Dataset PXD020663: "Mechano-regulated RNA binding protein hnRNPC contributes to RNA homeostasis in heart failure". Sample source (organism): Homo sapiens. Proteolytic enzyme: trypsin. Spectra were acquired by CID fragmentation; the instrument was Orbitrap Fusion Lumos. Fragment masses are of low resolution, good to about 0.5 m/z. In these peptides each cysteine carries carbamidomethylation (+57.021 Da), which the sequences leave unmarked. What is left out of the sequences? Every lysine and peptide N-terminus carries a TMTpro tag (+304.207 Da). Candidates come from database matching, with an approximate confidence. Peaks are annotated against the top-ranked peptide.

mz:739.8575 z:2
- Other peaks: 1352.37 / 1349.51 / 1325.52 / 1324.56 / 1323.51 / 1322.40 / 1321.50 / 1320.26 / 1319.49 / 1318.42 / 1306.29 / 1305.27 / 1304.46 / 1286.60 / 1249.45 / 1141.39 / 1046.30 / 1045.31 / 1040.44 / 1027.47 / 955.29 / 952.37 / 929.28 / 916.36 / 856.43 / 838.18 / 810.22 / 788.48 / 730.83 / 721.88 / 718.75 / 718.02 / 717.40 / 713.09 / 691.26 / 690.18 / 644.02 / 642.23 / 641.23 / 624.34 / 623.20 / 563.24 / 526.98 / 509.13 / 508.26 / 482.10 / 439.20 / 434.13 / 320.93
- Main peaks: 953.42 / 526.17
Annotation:
439.20,y3
526.17,y4
641.23,y5
916.36,y7
1045.31,y8
434.13,b1
563.24,b2
691.26,b3
953.42,b5
1040.44,b6
508.26,y4-18
623.20,y5-18
730.83,precursor-18^2+
526.98,y4 M+1
624.34,y5-18 M+1
642.23,y5 M+1
1046.30,y8 M+1
Putative peptide: EEQFN[Deamidated]STYR (confident, 99%)
Mods: deamidation on N5; Calculated monoisotopic mass: 1477.7010 Da; Precursor error: -0.4 ppm; Source protein: Immunoglobulin heavy constant gamma 4 (IGHG4, P01861); Protein positions: 173-181; Protein's organism: Homo sapiens; Measured neutral mass: 1477.700 Da